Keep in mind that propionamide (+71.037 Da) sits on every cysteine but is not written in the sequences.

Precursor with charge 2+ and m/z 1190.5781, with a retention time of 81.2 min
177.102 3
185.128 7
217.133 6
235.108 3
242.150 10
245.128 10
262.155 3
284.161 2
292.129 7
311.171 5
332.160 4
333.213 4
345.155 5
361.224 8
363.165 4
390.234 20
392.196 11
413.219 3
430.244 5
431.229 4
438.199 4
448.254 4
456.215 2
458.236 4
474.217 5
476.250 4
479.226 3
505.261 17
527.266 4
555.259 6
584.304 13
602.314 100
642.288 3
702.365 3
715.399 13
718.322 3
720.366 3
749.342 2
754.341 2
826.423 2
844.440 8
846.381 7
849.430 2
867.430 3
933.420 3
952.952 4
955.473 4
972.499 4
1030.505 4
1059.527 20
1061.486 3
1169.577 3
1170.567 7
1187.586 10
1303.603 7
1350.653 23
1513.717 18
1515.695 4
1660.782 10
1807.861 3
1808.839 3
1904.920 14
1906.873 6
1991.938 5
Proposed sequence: LAGFSPFFYYQSQELPN[Deamidated]GSVK
Match confidence: high, 99%
Lower-ranked matches: none
Modifications: deamidation on N17
Share of listed intensity explained: 84%
Bond coverage: 17 of 20
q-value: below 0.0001
Organism: Bos taurus
Order taken from the database: L1-A2, S19-K21
Peak annotations:
* 185.128 = b_2
* 217.133 = internal-PF-CO
* 235.108 = internal-FS
* 242.150 = b_3
* 245.128 = internal-PF
* 292.129 = internal-YQ
* 332.160 = internal-FSP
* 333.213 = y_3
* 363.165 = internal-AGFS
* 390.234 = y_4
* 392.196 = internal-PFF
* 448.254 = a_5
* 458.236 = b_5-H2O
* 476.250 = b_5
* 479.226 = internal-FSPF
* 505.261 = y_5
* 555.259 = internal-PFFY
* 584.304 = y_6-H2O
* 602.314 = y_6
* 702.365 = b_7-H2O
* 715.399 = y_7
* 718.322 = internal-PFFYY
* 720.366 = b_7
* 826.423 = y_8-H2O
* 844.440 = y_8
* 846.381 = internal-PFFYYQ
* 849.430 = b_8-H2O
* 952.952 = y_16²⁺
* 955.473 = y_9-NH3
* 972.499 = y_9
* 1030.505 = b_9
* 1059.527 = y_10
* 1061.486 = y_18-NH3²⁺
* 1169.577 = y_11-H2O
* 1170.567 = y_11-NH3
* 1187.586 = y_11
* 1303.603 = b_11-H2O
* 1350.653 = y_12
* 1513.717 = y_13
* 1660.782 = y_14
* 1807.861 = y_15
* 1904.920 = y_16
* 1991.938 = y_17

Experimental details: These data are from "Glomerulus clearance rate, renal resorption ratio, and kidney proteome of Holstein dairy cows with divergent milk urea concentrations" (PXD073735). Sample source (organism): Bos taurus. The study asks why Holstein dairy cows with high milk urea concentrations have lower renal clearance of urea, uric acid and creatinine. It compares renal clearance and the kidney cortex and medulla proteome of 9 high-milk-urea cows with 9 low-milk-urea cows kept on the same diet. Recorded for this sample: strain: German Holstein; material: kidney cortex and medulla; medium: total mixed ration, 15% crude protein. Peptides were generated by digestion with trypsin. Data acquired on Q Exactive HF.